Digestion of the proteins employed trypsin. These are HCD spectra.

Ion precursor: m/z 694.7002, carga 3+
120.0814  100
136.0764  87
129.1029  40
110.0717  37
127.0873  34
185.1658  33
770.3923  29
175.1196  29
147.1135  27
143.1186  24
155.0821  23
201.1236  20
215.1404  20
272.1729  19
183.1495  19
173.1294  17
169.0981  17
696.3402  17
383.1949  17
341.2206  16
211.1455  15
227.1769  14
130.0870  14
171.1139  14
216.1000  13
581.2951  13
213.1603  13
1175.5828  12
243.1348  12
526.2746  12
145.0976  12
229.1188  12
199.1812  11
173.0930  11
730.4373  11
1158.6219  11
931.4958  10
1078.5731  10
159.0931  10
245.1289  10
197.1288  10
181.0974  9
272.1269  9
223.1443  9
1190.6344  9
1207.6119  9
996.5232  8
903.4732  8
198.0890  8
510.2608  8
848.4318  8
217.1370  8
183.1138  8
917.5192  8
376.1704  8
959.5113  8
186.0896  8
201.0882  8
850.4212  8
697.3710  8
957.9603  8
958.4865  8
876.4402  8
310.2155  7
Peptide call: GPSSEALHLGHLIPFMFTK, 90%
Mods: none | Formula: C97H148N24O25S | Calculated mass: 2081.0768 Da | Intensity explained: 32% | Backbone bonds with an ion: 5 of 18 | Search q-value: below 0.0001 | Observed mass: 2081.079 Da
Explained peaks:
120.0814  100 immonium F
136.0764  87 none
129.1029  40 y1-18
110.0717  37 immonium H
127.0873  34 a2
185.1658  33 none
770.3923  29 y6
175.1196  29 none
147.1135  27 y1
143.1186  24 none
155.0821  23 b2
201.1236  20 none
215.1404  20 none
272.1729  19 none
183.1495  19 none
173.1294  17 none
169.0981  17 none
696.3402  17 none
383.1949  17 none
341.2206  16 none
211.1455  15 none
227.1769  14 none
130.0870  14 y1-17
171.1139  14 none
216.1000  13 none
581.2951  13 none
213.1603  13 none
1175.5828  12 none
243.1348  12 none
526.2746  12 y4
145.0976  12 none
229.1188  12 none
199.1812  11 none
173.0930  11 none
730.4373  11 none
1158.6219  11 none
931.4958  10 none
1078.5731  10 none
159.0931  10 none
245.1289  10 none
197.1288  10 none
181.0974  9 none
272.1269  9 internal-PSS
223.1443  9 none
1190.6344  9 y10
1207.6119  9 none
996.5232  8 none
903.4732  8 none
198.0890  8 none
510.2608  8 none
848.4318  8 none
217.1370  8 none
183.1138  8 none
917.5192  8 none
376.1704  8 internal-PFM
959.5113  8 none
186.0896  8 none
201.0882  8 none
850.4212  8 none
697.3710  8 none
957.9603  8 none
958.4865  8 none
876.4402  8 none
310.2155  7 none